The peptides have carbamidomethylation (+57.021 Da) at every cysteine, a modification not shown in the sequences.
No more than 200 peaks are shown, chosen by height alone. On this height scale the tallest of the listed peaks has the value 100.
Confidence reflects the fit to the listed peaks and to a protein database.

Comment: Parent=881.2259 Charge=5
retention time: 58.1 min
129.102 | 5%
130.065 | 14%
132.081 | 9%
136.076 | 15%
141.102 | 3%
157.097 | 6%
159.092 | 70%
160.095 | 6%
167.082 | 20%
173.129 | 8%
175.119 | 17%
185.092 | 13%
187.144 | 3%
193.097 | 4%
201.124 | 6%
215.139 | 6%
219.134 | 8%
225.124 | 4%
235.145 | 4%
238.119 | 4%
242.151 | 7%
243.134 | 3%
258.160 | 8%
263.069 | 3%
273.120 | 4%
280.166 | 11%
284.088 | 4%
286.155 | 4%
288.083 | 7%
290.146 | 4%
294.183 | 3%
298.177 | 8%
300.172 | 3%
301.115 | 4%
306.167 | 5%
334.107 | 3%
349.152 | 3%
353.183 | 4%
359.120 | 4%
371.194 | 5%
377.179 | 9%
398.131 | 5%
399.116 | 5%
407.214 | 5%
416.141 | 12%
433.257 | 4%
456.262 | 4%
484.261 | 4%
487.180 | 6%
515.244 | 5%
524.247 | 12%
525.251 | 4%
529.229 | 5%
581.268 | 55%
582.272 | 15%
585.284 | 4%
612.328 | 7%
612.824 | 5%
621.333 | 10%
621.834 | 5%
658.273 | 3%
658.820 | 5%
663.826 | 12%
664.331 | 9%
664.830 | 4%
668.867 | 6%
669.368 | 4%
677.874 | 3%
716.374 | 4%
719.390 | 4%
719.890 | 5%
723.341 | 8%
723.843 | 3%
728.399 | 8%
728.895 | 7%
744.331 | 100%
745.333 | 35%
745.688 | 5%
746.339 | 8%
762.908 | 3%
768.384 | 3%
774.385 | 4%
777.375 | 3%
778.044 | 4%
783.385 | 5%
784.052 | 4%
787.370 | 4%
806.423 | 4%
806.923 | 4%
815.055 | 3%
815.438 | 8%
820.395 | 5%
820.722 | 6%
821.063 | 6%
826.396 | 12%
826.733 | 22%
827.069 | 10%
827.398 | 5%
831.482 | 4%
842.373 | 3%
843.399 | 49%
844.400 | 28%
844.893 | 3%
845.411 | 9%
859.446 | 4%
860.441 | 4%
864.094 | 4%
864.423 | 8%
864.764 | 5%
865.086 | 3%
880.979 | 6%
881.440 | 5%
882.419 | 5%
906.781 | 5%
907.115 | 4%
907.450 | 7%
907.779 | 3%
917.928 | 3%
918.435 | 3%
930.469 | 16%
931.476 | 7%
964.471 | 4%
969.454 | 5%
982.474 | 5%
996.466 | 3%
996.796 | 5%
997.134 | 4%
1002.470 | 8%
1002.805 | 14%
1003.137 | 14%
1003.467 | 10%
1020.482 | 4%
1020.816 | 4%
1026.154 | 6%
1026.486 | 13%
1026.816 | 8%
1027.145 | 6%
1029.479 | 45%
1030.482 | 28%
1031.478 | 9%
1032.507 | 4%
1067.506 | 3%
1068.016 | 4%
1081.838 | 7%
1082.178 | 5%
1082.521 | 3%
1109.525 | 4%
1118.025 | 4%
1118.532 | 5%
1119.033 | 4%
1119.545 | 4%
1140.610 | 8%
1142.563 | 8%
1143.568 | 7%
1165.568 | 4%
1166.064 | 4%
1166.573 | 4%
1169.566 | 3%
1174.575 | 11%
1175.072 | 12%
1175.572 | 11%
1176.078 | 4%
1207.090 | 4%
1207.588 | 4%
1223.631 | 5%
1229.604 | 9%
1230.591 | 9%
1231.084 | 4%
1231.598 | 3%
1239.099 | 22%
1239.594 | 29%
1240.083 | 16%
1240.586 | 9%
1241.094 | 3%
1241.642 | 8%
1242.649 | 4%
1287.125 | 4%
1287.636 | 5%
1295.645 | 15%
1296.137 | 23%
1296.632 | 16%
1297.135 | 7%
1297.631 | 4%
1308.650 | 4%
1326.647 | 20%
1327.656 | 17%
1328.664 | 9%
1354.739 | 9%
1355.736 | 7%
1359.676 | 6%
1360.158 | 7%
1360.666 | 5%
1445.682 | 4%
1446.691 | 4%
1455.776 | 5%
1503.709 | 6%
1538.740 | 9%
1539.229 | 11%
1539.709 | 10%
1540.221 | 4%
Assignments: 175.12 y1+ +R, 290.15 y2+ +D, 377.18 y3+ +S, 524.25 y4+ +F, 581.27 y5+ +G, 744.33 y6+ +Y, 843.40 y7+ +V, 1029.48 y8+ +W, 515.24 y8++, 1142.56 y9+ +L, 1229.60 y10+ +S, 1326.65 y11+ +P, 663.83 y11++, 263.07 b2+ +M[Oxidation]D, 334.11 b3+ +A, 969.45 b8+, 1169.57 b10+ +SL, 585.28 b10++, 658.82 b11++ +F, 1445.68 b12+ +E, 723.34 b12++, 787.37 b14++ +GA, 917.93 b16++ +NF, 1067.51 b19++ +KGN, 1118.03 b20++ +T, 745.69 b20+++, 1174.58 b21++ +I, 783.39 b21+++, 1239.10 b22++ +E, 826.40 b22+++, 1295.65 b23++ +I, 864.09 b23+++, 1359.68 b24++ +Q, 906.78 b24+++, 1002.47 b27+++ +GDD, 1026.15 b28+++ +A, 273.12 y2-NH3+, 1308.65 y11-H2O+, 1109.53 b20-NH3++, 1165.57 b21-H2O++, 1230.59 b22-NH3++, 1287.13 b23-NH3++, 157.10 internal-PS-CO, 167.08 internal-PS-H2O, 173.13 internal-IS-CO, 185.09 internal-PS, 187.14 internal-TI-CO, 201.12 internal-IS, 215.14 internal-TI, 225.12 internal-IE-H2O, 242.15 internal-IQ, 243.13 internal-IE, 258.16 internal-WV-CO, 280.17 internal-PSL-H2O, 286.16 internal-WV, 288.08 internal-GDD, 298.18 internal-PSL, 300.17 internal-LW, 301.12 internal-QGD, 353.18 internal-EIQ-H2O, 359.12 internal-GDDA, 371.19 internal-EIQ, 416.14 internal-QGDD, 136.08 immonium Y, 159.09 immonium W, 160.10 immonium W M+1, 525.25 y4+ M+1, 582.27 y5+ M+1, 664.33 y11++ M+1, 664.83 y11++ M+2, 723.84 b12++ M+1, 745.33 y6+ M+1, 746.34 y6+ M+2, 826.73 b22+++ M+1, 827.07 b22+++ M+2, 827.40 b22+++ M+3, 844.40 y7+ M+1, 864.42 b23+++ M+1, 864.76 b23+++ M+2, 907.12 b24+++ M+1, 907.45 b24+++ M+2, 907.78 b24+++ M+3, 918.44 b16++ M+1, 1002.81 b27+++ M+1, 1003.14 b27+++ M+2, 1003.47 b27+++ M+3, 1026.49 b28+++ M+1, 1026.82 b28+++ M+2, 1027.15 b28+++ M+3, 1030.48 y8+ M+1, 1031.48 y8+ M+2, 1068.02 b19++ M+1, 1118.53 b20++ M+1, 1119.03 b20++ M+2, 1119.55 b20++ M+3, 1143.57 y9+ M+1, 1166.06 b21-H2O++ M+1, 1166.57 b21-H2O++ M+2, 1175.07 b21++ M+1, 1175.57 b21++ M+2, 1176.08 b21++ M+3, 1231.08 b22-NH3++ M+1, 1239.59 b22++ M+1, 1287.64 b23-NH3++ M+1, 1296.14 b23++ M+1, 1296.63 b23++ M+2, 1297.14 b23++ M+3, 1327.66 y11+ M+1, 1328.66 y11+ M+2, 1446.69 b12+ M+1
Leading candidate: M[Oxidation]DAQEHKISLFEGANFKGNTIEIQGDDAPSLWVYGFSDR - 98%
Modified residues: oxidation on M1; Mass error: +6.4 ppm; Protein: Beta-crystallin B1 (CRYBB1, P53674); Location: 144-182; Protein's organism: Homo sapiens

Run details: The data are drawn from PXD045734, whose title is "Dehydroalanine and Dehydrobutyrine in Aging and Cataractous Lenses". The sample comes from Homo sapiens. The sample: material: lens fiber cells; extract: urea-soluble fraction; lens region: inner nucleus. Proteins were digested with trypsin. Note that the data were acquired on Q Exactive with HCD fragmentation.